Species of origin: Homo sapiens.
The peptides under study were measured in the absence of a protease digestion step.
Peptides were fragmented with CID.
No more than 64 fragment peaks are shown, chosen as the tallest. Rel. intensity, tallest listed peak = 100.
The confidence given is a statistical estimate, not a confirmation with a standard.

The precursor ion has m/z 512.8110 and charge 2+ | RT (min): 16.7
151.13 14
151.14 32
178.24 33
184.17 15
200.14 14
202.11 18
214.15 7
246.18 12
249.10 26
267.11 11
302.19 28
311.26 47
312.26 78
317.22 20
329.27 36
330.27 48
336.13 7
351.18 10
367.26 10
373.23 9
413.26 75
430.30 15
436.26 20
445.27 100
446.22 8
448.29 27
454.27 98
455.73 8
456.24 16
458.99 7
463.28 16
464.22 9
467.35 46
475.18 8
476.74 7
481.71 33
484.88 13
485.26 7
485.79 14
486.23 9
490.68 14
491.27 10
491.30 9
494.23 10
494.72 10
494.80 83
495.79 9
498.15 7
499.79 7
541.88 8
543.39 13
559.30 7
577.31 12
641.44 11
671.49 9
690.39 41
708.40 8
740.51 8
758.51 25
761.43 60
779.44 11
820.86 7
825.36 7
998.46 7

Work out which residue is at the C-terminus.
Valine (V).

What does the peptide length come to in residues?
The peptide is 9 residues long.

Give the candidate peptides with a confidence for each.
EHSKLIAKV [near certain, 99%]

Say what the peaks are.
246.18 is y2 | 249.10 is b2-H2O | 267.11 is b2 | 317.22 is y3 | 336.13 is b3-H2O | 430.30 is y4 | 445.27 is b8-H2O^2 | 448.29 is y8^2 | 454.27 is b8^2 | 464.22 is b4-H2O | 543.39 is y5 | 577.31 is b5-H2O | 671.49 is y6 | 690.39 is b6-H2O | 708.40 is b6 | 740.51 is y7-H2O | 758.51 is y7 | 761.43 is b7-H2O | 779.44 is b7

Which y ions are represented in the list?
y2, y3, y4, y5, y6, y7 and y8.

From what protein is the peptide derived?
SWI/SNF-related matrix-associated actin-dependent regulator of chromatin subfamily A-like protein 1 (SMARCAL1, Q9NZC9), residues 378 to 386.

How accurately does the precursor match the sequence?
Taking 512.8111 as the calculated m/z, the error equals -0.2 ppm.

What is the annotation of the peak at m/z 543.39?
What appears at m/z 543.39 is y5, namely the last 5 residues (LIAKV), charge 1+.